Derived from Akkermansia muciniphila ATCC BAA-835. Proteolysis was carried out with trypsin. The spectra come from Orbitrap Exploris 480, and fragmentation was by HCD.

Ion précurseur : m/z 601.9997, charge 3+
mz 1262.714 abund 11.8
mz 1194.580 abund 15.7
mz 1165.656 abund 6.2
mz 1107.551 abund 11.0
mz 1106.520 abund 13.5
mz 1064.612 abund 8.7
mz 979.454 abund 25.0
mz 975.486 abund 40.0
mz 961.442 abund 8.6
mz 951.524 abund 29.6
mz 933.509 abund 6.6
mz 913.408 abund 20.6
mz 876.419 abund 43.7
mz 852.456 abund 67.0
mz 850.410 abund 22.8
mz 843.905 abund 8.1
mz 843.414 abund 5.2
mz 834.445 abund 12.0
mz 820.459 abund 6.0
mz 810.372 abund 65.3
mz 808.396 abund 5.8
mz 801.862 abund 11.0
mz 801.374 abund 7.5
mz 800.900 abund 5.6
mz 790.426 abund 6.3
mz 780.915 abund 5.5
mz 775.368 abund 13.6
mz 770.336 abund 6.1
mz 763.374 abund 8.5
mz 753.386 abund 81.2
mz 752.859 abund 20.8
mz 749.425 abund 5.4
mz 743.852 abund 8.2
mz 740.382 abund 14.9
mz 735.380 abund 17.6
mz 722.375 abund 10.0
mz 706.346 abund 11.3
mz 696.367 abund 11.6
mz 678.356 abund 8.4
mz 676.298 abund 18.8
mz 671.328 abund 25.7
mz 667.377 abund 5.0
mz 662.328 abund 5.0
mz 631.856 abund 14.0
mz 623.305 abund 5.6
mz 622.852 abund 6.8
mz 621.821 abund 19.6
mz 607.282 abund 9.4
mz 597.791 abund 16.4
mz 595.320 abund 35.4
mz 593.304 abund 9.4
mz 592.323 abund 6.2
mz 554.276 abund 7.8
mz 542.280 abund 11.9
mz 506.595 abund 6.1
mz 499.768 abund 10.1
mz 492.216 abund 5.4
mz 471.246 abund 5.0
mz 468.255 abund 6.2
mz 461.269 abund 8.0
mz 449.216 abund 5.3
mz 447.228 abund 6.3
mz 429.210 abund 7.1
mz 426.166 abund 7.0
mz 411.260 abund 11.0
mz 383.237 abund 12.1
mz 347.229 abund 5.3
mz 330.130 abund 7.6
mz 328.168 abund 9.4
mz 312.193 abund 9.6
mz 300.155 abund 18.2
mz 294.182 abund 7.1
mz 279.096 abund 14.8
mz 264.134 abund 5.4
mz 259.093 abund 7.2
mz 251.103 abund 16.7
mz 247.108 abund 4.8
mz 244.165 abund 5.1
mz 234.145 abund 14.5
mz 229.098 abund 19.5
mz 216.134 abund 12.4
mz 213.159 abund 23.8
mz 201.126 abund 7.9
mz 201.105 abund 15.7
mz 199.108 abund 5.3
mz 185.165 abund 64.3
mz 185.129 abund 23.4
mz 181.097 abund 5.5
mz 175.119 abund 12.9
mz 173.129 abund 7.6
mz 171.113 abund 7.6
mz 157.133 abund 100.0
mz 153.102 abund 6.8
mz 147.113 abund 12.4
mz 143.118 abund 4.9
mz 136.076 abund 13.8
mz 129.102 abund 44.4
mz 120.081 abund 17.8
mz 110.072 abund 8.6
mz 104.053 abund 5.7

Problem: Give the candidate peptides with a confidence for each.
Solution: LVEEAPTLVVGTPDHVK
Confidence in the match: confident, 99%

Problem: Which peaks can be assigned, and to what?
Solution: y1 147.11, y3 383.24, y5 595.32, y6 696.37, y7 753.39, y8 852.46, y9 951.52, y10 1064.61, y11 1165.66, y12 1262.71, y12 2+ 631.86, y13 2+ 667.38, b2 213.16, b4 471.25, b5 542.28, b7 740.38, y1-H2O 129.10, y6-H2O 678.36, y7-H2O 735.38, y8-H2O 834.45, y9-H2O 933.51, y12-H2O 2+ 622.85, b7-H2O 722.38, a2 185.17, int PTL-H2O 294.18, int PTL 312.19, int EEA 330.13, int PTLV 411.26, int PDHV 449.22, imm(H) 110.07
Likely also present: AIDYFSKESGNMNLSK, charge 3, m/z 601.96; its peaks: b2 185.13, y2 234.15, b3 300.16, y3 347.23, y4 461.27, y7 763.37, y8 850.41, y9 979.45, y10 1107.55, y11 1194.58